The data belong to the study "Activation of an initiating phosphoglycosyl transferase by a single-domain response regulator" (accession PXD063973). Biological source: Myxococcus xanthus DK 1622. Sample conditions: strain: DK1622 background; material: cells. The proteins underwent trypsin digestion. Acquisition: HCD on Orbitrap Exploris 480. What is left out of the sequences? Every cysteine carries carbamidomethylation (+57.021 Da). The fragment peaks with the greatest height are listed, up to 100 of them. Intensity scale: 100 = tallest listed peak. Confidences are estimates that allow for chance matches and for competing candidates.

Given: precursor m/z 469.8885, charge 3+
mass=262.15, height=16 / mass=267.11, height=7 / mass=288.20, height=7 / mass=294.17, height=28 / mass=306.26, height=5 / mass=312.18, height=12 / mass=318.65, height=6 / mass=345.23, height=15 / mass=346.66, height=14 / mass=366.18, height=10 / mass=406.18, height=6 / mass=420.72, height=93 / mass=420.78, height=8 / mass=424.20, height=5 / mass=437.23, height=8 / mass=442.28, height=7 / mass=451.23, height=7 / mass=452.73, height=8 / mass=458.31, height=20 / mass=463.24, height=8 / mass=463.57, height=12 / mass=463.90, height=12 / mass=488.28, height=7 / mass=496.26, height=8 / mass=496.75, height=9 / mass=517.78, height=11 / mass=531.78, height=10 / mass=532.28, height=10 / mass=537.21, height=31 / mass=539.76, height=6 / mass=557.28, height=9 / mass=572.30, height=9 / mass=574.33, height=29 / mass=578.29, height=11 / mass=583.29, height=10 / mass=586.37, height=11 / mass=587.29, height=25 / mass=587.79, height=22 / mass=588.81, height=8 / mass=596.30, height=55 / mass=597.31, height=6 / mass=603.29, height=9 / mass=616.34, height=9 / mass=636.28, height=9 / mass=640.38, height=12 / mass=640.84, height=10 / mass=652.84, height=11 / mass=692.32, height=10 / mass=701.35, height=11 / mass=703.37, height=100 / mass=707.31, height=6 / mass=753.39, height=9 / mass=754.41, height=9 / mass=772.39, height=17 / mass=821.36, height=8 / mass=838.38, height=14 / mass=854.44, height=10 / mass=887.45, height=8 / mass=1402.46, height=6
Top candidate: KGTEGVEAVCDSR [90%]
Elemental formula: C55H94N18O23S
Calculated monoisotopic mass: 1406.6460 Da
Mass error: -1.6 ppm
Matched intensity: 13%
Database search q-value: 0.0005
Measured neutral mass: 1406.644 Da
Order not fixed by the main ion series: K1-V6, C10-D11, S12-R13
Annotation: 262.15 = y2 | 318.65 = y5++ | 537.21 = y4 | 572.30 = b6 | 636.28 = y5 | 701.35 = b7 | 707.31 = y6 | 772.39 = b8 | 854.44 = b9-NH3
Probably mixed in: RHPEDGEQLAVR, charge 3, m/z 469.58; its peaks: 294.17 = b2 | 345.23 = y3 | 458.31 = y4 | 586.37 = y5 | 821.36 = b7